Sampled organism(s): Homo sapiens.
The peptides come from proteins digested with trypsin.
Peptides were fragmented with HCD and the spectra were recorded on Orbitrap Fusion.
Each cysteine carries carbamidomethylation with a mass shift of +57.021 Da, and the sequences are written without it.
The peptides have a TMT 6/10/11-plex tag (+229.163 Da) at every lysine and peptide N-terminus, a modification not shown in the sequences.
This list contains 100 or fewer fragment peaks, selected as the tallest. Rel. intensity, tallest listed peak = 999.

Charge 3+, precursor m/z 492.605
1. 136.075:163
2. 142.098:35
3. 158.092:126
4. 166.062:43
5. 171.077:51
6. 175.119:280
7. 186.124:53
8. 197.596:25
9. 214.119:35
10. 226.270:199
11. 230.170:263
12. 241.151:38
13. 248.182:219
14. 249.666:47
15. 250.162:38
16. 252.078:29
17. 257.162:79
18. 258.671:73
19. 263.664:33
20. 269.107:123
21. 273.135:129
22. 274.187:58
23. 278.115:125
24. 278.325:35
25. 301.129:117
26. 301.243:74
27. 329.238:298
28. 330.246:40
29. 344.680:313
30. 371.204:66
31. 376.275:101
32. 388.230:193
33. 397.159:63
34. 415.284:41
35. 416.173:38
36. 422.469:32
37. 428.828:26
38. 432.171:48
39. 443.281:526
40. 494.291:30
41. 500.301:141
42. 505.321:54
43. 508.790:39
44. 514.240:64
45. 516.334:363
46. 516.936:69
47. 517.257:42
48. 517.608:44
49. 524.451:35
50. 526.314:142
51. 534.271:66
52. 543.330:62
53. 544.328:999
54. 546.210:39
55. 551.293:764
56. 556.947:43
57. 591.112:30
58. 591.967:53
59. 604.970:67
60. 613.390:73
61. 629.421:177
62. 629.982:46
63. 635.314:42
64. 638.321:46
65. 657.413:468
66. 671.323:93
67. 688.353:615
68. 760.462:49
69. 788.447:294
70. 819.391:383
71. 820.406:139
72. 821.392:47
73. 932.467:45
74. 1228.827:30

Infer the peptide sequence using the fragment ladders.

The 3+ precursor ion, m/z 492.605, has neutral mass 1474.793 Da.

y series, reading in from the C-terminus, initial value water plus a proton (19.018):
y1 175.119: +156.101 = R
y2 274.187: +99.068 = V
y3 388.230: +114.043 = N
y4 551.293: +163.063 = Y
y5 688.353: +137.060 = H
y6 819.391: +131.038 = M
y7 932.467: +113.076 = L/I
Subtract the last y ion from the whole peptide (MH+): 543.33 = a gap that this step does not resolve

With a proton (1.007) as the starting point, the b ladder from the N-terminus reads:
b1 329.238: +328.231 = V with the terminal +229.16
b2 443.281: +114.043 = N
b3 544.328: +101.047 = T
b4 657.413: +113.085 = L/I
b5 788.447: +131.034 = M

Assigned peptide VNTLMHYNVR, theoretical mass 1474.792 Da. These steps cannot tell L from I.

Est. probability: 99%
Peaks accounted for:
- imm. Y, 136.08
- y1-NH3, 158.09
- y1, 175.12
- NV-CO internal, 186.12
- NV internal, 214.12
- whole tag, 230.17
- y2-NH3, 257.16
- MH internal, 269.11
- HY-CO internal, 273.14
- y2, 274.19
- YN internal, 278.12
- HY internal, 301.13
- a1, 301.24
- b1, 329.24
- y5^2+, 344.68
- y3-NH3, 371.20
- y3, 388.23
- a2, 415.28
- MHY internal, 432.17
- b2, 443.28
- HYNV internal, 514.24
- a3, 516.33
- b3-H2O, 526.31
- y4-NH3, 534.27
- b3, 544.33
- MHYN internal, 546.21
- y4, 551.29
- a4, 629.42
- b4, 657.41
- y5-NH3, 671.32
- y5, 688.35
- a5, 760.46
- b5, 788.45
- y6, 819.39
- y7, 932.47